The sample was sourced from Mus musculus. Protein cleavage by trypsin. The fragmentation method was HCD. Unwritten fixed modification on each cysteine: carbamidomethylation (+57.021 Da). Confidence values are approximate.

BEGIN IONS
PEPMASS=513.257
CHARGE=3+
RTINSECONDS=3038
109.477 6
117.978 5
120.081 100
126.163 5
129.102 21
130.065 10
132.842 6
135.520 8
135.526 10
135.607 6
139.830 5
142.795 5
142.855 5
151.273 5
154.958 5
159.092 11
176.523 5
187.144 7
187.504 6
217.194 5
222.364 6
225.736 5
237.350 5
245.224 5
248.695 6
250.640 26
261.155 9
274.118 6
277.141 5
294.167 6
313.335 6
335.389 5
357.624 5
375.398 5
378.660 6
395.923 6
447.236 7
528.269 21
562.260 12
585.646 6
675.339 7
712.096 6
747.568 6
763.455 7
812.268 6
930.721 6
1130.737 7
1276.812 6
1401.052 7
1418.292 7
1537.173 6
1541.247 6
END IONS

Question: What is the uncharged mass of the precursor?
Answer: A neutral mass of 1536.749 Da follows from (m/z − 1.00728) × 3.

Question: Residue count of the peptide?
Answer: The peptide has 12 residues.

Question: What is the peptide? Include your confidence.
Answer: RHSFFSTIDWNK, 0.99

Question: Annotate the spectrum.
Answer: {"120.081": "imm F", "129.102": "y(1)-H2O", "159.092": "imm W", "261.155": "y(2)", "277.141": "b(2)-NH3", "294.167": "b(2)", "447.236": "y(3)", "528.269": "b(4)", "562.260": "y(4)", "675.339": "b(5)"}

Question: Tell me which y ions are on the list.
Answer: y2, y3 and y4.

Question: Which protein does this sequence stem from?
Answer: Ribosomal protein S6 kinase alpha-3 (Rps6ka3, P18654), residues 323 to 334.